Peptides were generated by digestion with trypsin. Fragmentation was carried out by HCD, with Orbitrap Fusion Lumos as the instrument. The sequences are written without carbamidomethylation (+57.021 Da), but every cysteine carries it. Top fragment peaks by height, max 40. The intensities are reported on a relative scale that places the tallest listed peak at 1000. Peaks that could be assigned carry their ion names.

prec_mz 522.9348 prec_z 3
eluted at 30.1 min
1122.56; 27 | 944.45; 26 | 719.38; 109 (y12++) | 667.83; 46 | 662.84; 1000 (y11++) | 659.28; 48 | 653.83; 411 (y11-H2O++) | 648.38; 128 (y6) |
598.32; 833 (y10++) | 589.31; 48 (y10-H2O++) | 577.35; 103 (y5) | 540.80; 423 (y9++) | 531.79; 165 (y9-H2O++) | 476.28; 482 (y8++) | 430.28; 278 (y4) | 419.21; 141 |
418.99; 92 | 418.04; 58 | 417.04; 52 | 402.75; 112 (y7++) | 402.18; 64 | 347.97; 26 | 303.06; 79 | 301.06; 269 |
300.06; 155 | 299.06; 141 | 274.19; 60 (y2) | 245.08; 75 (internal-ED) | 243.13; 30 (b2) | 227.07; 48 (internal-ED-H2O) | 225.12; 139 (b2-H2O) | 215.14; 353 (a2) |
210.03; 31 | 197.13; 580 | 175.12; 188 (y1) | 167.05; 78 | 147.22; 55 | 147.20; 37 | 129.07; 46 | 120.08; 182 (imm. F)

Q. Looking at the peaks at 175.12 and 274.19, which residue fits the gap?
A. Measured gap 99.07 versus residue mass 99.07: a match to valine (V).

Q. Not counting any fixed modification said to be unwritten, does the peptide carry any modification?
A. No, nothing to report.

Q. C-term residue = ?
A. Arginine, i.e. R.

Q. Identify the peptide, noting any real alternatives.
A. ELEDEFRAFGVVR
Certainty: near certain

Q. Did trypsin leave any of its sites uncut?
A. Cleavage did not occur after R7; the total is 1.